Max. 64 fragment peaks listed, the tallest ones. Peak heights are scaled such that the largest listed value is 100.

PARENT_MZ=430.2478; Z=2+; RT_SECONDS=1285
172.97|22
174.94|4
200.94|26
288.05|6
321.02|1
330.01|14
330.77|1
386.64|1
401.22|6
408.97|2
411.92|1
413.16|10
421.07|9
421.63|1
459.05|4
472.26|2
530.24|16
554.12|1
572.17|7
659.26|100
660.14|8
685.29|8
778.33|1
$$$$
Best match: ISELIER, 0.55; ISEAQAIK, 0.05; none of these, 0.40
More than one sequence is compatible with the scan.
Neutral mass: 858.481 Da
Peak labels for the leading candidate: 174.94 y1 | 530.24 y4 | 659.26 y5 | 200.94 b2 | 330.01 b3 | 685.29 b6 | 172.97 a2 | 421.07 prec-H2O++ | 660.14 y5 iso1

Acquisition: organism=Homo sapiens. Experimental condition: material: blood serum; extract: monomeric IgA1 fraction. Digested with trypsin. MS used: LTQ Orbitrap Velos. Fragment m/z values are accurate only to about 0.5.